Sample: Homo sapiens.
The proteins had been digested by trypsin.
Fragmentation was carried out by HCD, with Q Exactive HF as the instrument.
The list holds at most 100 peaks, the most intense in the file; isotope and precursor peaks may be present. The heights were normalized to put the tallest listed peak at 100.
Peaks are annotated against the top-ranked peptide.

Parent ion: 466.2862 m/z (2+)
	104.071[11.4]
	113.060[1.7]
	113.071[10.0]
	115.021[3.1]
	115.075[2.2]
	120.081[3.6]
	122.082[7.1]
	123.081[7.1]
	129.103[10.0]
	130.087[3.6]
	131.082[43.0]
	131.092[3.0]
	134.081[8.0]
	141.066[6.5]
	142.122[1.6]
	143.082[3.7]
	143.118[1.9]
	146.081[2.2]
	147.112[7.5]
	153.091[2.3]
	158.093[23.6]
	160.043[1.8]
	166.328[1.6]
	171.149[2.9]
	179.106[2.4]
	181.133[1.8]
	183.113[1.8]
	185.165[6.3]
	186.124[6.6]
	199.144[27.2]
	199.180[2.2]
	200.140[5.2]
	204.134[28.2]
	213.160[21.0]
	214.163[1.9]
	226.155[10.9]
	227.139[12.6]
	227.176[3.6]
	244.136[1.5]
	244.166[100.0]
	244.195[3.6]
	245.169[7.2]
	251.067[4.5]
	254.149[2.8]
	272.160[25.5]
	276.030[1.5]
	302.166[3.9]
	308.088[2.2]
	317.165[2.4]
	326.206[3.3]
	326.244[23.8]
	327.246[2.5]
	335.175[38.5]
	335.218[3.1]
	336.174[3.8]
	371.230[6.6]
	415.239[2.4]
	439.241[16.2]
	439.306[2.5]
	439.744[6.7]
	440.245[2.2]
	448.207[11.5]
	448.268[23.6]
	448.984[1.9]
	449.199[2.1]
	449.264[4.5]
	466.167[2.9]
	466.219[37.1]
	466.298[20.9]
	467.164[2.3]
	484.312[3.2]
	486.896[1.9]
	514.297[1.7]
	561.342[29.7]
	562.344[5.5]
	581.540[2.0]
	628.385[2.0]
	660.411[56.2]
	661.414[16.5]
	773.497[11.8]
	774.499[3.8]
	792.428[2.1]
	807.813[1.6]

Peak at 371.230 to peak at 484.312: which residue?
A difference of 113.082 is observed; it matches leucine or isoleucine (L/I), residue mass 113.084.

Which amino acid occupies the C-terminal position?
K (lysine).

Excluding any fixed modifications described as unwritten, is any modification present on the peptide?
Yes, list carbamidomethylation on the N-terminus.

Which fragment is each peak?
y1-H2O (129.103) | y1-NH3 (130.087) | a1 (131.082) | y1 (147.112) | internal-LV-CO (185.165) | y2-H2O (186.124) | internal-LL-CO (199.180) | y2 (204.134) | internal-LV (213.160) | internal-LV M+1 (214.163) | internal-LL (227.176) | a2 (244.166) | a2 M+1 (245.169) | b2-H2O (254.149) | b2 (272.160) | y3-H2O (317.165) | internal-LVL (326.244) | internal-LVL M+1 (327.246) | y3 (335.175) | y3 M+1 (336.174) | b3 (371.230) | internal-LLMG (415.239) | b4 (484.312) | y5 (561.342) | y5 M+1 (562.344) | y6 (660.411) | y6 M+1 (661.414) | y7 (773.497) | y7 M+1 (774.499)

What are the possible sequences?
- (cam)-TLVLLMGK: 0.85

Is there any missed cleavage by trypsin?
Missed sites: 0.

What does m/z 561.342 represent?
The annotation at m/z 561.342 is y5, which stands for the last 5 residues (LLMGK), charge 1+.